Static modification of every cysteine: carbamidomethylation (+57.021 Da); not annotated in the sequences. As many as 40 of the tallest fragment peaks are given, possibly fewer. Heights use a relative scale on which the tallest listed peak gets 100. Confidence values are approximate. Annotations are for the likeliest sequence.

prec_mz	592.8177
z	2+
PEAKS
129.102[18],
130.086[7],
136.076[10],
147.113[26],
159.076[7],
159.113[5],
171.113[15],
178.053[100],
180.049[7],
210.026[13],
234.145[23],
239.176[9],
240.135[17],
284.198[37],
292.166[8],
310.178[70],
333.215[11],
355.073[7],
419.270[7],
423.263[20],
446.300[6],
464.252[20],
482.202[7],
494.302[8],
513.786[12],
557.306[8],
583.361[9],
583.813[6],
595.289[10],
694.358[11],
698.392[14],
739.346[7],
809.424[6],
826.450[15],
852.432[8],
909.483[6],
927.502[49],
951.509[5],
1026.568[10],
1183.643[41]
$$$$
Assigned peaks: 147.113 y1 +K, 234.145 y2 +S, 333.215 y3 +V, 446.300 y4 +I, 583.361 y5 +H, 698.392 y6 +D, 826.450 y7 +Q, 927.502 y8 +T, 464.252 y8++, 1026.568 y9 +V, 513.786 y9++, 557.306 y10++ +S, 159.076 b2 +AS, 739.346 b7, 852.432 b8 +I, 951.509 b9 +V, 129.102 y1-H2O, 130.086 y1-NH3, 809.424 y7-NH3, 909.483 y8-H2O, 240.135 b3-H2O, 583.813 precursor-H2O++, 482.202 TQDH internal
Candidate: ASVTQDHIVSK
Confidence: 99%
Modifications: none
Elemental formula: C50H85N15O18
Calculated monoisotopic mass: 1183.6197 Da
Intensity explained: 44%
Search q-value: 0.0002
Source protein: Cell division cycle-associated protein 2 (Cdca2, Q14B71)
Position in protein: 695-705
Species: Mus musculus
Residues the ladder does not order: none

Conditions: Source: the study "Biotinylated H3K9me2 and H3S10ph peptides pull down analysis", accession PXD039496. This one is from Mus musculus. Recorded for this sample: strain: EGFP-SSC cell line; material: spermatogonial stem cell lysate; time: 48 h differentiation co-culture; extract: biotin-streptavidin peptide pull-down, on-bead digest. The digesting enzyme was trypsin. The mass spectrometer was Orbitrap Fusion Lumos. The software merged each recognised isotope cluster into one peak at charge 1.